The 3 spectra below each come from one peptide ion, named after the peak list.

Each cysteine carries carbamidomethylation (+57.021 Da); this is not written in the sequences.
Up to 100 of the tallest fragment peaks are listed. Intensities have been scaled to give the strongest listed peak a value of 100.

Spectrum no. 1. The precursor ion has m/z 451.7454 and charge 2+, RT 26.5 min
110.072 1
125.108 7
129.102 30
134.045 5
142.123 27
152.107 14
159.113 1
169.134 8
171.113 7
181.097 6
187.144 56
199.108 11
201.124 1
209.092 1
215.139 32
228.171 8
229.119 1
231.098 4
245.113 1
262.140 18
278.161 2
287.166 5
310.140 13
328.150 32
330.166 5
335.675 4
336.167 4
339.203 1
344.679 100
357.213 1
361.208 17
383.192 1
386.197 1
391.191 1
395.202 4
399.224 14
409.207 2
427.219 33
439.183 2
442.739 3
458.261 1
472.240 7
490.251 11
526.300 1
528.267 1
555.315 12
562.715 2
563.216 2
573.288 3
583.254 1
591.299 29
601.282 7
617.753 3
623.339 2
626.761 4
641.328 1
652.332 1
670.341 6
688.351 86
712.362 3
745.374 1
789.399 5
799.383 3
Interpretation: LTPTEVKD
P(correct): 0.99
Not ruled out: nothing close
PTMs: none | Chemical formula: C39H67N9O15 | Precursor error: +0.6 ppm | Organism: Homo sapiens
Annotated peaks: y(1) = 134.045, y(2) = 262.140, y(3) = 361.208, y(4) = 490.251, y(5) = 591.299, y(6) = 688.351, y(6)²⁺ = 344.679, y(7) = 789.399, y(7)²⁺ = 395.202, b(2) = 215.139, y(2)-NH3 = 245.113, y(4)-H2O = 472.240, y(5)-H2O = 573.288, y(6)-H2O = 670.341, y(6)-H2O²⁺ = 335.675, y(6)-NH3²⁺ = 336.167, y(7)-H2O²⁺ = 386.197, b(6)-H2O = 623.339, a(2) = 187.144, p-H2O²⁺ = 442.739, internal TP-CO = 171.113, internal TP-H2O = 181.097, internal TP = 199.108, internal EV-CO = 201.124, internal VK = 228.171, internal EV = 229.119, internal TE = 231.098, internal PTE-H2O = 310.140, internal PTE = 328.150, internal TEV = 330.166, internal EVK-H2O = 339.203, internal EVK = 357.213, internal PTEV = 427.219, internal TEVK = 458.261, internal PTEVK = 555.315

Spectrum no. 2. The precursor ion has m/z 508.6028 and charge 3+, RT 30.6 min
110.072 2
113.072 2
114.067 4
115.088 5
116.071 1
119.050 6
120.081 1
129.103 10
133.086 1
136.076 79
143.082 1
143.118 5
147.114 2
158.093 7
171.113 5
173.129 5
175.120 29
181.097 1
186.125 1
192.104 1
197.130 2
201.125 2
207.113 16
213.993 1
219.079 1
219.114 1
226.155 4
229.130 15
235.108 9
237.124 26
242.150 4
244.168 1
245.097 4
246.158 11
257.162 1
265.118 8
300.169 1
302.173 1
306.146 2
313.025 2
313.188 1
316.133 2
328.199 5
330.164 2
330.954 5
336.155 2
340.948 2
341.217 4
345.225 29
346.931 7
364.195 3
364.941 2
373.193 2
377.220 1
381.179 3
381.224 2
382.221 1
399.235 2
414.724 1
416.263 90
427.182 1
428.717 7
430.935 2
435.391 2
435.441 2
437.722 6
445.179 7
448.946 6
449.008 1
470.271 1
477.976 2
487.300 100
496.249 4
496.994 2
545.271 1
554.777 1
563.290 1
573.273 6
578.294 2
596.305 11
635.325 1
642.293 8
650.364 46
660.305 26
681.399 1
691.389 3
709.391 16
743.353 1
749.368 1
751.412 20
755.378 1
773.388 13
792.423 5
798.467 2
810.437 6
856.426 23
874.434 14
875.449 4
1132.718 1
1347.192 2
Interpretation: KPM[Oxidation]AESITYAAVAR
P(correct): 0.99
Not ruled out: nothing close
PTMs: oxidation on M3 | Chemical formula: C66H110N18O21S | Precursor error: +3.4 ppm | Organism: Homo sapiens
Annotated peaks: y(1) = 175.120, y(2) = 246.158, y(3) = 345.225, y(4) = 416.263, y(5) = 487.300, y(6) = 650.364, y(7) = 751.412, b(2) = 226.155, b(3) = 373.193, b(5) = 573.273, b(6) = 660.305, b(7) = 773.388, b(8) = 874.434, b(8)²⁺ = 437.722, b(10)²⁺ = 554.777, y(1)-NH3 = 158.093, y(2)-NH3 = 229.130, y(3)-NH3 = 328.199, y(4)-NH3 = 399.235, y(5)-NH3 = 470.271, b(6)-CH4SO = 596.305, b(6)-H2O = 642.293, b(7)-CH4SO = 709.391, b(7)-H2O = 755.378, b(8)-CH4SO = 810.437, b(8)-H2O = 856.426, b(8)-H2O²⁺ = 428.717, internal AA-CO = 115.088, internal AA = 143.082, internal AV-CO = 143.118, internal AV = 171.113, internal SI-CO = 173.129, internal SI = 201.125, internal YA-CO = 207.113, internal M[Oxidation]A = 219.079, internal YA = 235.108, internal TY-CO = 237.124, internal AAV = 242.150, internal PM[Oxidation] = 245.097, internal TY = 265.118, internal SIT = 302.173, internal YAA = 306.146, internal AAVA = 313.188, internal PM[Oxidation]A = 316.133, internal TYA = 336.155, internal PM[Oxidation]AE = 445.179, imm(Y) = 136.076

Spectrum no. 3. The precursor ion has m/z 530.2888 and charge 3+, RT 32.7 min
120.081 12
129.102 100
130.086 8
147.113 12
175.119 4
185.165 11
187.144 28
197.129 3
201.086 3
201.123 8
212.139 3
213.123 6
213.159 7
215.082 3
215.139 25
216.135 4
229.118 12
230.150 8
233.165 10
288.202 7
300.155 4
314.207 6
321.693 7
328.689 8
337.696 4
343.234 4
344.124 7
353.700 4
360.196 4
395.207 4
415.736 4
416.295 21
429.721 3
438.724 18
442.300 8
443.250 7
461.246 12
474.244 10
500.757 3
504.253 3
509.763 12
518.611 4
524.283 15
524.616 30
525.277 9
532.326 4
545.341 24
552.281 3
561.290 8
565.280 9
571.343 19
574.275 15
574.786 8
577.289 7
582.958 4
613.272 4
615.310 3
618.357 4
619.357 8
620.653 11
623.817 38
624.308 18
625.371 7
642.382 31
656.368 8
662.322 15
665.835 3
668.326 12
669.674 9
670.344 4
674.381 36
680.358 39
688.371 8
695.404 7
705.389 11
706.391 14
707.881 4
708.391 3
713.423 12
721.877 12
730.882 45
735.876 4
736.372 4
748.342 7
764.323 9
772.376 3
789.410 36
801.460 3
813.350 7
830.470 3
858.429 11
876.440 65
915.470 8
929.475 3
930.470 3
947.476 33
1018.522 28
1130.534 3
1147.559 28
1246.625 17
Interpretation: KTIVEAASDEERLK
P(correct): 0.99
Not ruled out: nothing close
PTMs: none | Chemical formula: C67H117N19O25 | Precursor error: -1.4 ppm | Organism: Homo sapiens
Annotated peaks: y(1) = 147.113, y(3) = 416.295, y(4) = 545.341, y(5) = 674.381, y(5)²⁺ = 337.696, y(6) = 789.410, y(6)²⁺ = 395.207, y(7) = 876.440, y(7)²⁺ = 438.724, y(8) = 947.476, y(8)²⁺ = 474.244, y(9) = 1018.522, y(9)²⁺ = 509.763, y(10) = 1147.559, y(10)²⁺ = 574.275, y(11) = 1246.625, y(11)²⁺ = 623.817, y(12)²⁺ = 680.358, y(13)²⁺ = 730.882, b(2) = 230.150, b(3) = 343.234, b(4) = 442.300, b(5) = 571.343, b(6) = 642.382, b(6)²⁺ = 321.693, b(7) = 713.423, b(9) = 915.470, b(13)²⁺ = 721.877, y(1)-H2O = 129.102, y(1)-NH3 = 130.086, y(5)-H2O = 656.368, y(5)-H2O²⁺ = 328.689, y(6)-NH3 = 772.376, y(7)-H2O = 858.429, y(7)-H2O²⁺ = 429.721, y(8)-H2O = 929.475, y(9)-H2O²⁺ = 500.757, y(10)-NH3 = 1130.534, y(10)-H2O²⁺ = 565.280, y(11)-NH3²⁺ = 615.310, b(2)-H2O = 212.139, b(2)-NH3 = 213.123, b(7)-H2O = 695.404, p-H2O³⁺ = 524.283, p-NH3³⁺ = 524.616, internal IV-CO = 185.165, internal TI-CO = 187.144, internal TI-H2O = 197.129, internal EA = 201.086, internal VE-CO = 201.123, internal IV = 213.159, internal TI = 215.139, internal VE = 229.118, internal VEA = 300.155, internal TIV = 314.207, internal TIVE = 443.250

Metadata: The analysed material came from Homo sapiens. The fragments were produced by HCD.